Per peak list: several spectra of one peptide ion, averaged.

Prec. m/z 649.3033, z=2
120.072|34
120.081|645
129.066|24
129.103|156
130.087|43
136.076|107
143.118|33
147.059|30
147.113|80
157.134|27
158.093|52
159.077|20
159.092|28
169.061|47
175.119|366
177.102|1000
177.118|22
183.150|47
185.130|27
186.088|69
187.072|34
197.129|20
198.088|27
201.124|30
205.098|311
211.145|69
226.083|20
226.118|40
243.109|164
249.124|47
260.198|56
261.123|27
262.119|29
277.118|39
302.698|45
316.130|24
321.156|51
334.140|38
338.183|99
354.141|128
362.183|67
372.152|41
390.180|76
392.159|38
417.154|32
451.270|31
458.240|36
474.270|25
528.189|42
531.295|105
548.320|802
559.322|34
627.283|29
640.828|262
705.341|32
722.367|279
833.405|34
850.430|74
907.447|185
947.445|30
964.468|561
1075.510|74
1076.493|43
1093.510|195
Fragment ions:
- y1 +R, 175.119
- y2 +Y, 338.183
- y3 +L, 451.270
- y4 +P, 548.320
- y5 +M[Carbamyl], 722.367
- y6 +Q, 850.430
- y7 +G, 907.447
- y8 +G, 964.468
- y9 +E, 1093.510
- b2 +GF, 205.098
- b3 +E, 334.140
- y1-NH3, 158.093
- y2-NH3, 321.156
- y4-NH3, 531.295
- y5-NH3, 705.341
- y6-NH3, 833.405
- y8-NH3, 947.445
- y9-H2O, 1075.510
- y9-NH3, 1076.493
- b3-H2O, 316.130
- a2, 177.102
- internal EG-CO, 159.077
- internal EG-H2O, 169.061
- internal PL-CO, 183.150
- internal GQ, 186.088
- internal EG, 187.072
- internal PL, 211.145
- internal GGQ, 243.109
- internal FE-CO, 249.124
- internal FE, 277.118
- internal EGGQ, 372.152
- internal GGQM[Carbamyl], 417.154
- F immonium, 120.081
- Y immonium, 136.076
Candidate peptides:
  GFEGGQM[Carbamyl]PLYR: 99%
PTMs: carbamylation on M7; Intensity explained: 79%; Backbone bonds with an ion: 9 of 10; Protein: Large ribosomal subunit protein uL15 (rplO, P02413); Protein's organism: Escherichia coli; Stretches of unproven order: G1-F2

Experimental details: The sample was obtained from Escherichia coli. MS2 fragmentation method: HCD.